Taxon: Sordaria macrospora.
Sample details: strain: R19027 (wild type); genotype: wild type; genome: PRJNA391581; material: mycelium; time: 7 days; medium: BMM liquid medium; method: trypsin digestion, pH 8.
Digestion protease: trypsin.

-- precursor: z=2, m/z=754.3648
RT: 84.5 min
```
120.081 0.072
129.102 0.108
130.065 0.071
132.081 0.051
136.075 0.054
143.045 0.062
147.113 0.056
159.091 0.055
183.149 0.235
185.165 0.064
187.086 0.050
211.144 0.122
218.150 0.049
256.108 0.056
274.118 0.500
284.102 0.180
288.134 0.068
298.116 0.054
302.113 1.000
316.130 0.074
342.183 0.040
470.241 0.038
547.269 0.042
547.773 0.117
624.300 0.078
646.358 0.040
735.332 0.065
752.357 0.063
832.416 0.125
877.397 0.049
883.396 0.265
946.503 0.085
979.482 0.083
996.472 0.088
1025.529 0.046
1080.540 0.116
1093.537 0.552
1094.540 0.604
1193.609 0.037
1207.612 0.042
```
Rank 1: N[+0.9840]WLPIMQNYEAK
Confidence: 0.98
Other possibilities: none in contention
Molecular formula: C69H102N16O20S; Precursor error: -1.8 ppm; Explained intensity: 75%; Cleavages seen: 8 of 11; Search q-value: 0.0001; Source protein: alanine--glyoxylate transaminase (SMACR_02504, A0A8S8ZFM6)
Ions assigned: 302.113: b(2); 1094.540: y(9) isotope; 1093.537: y(9); 274.118: a(2); 883.396: y(7); 183.149: int. LP-CO; 284.102: b(2)-H2O; 211.144: int. LP; 129.102: y(1)-H2O; 996.472: y(8); 624.300: y(5); 735.332: y(6)-NH3; 752.357: y(6); 147.113: y(1); 159.091: immonium W; 136.075: immonium Y; 218.150: y(2); 547.269: y(9)++; 342.183: int. PIM; 470.241: int. PIMQ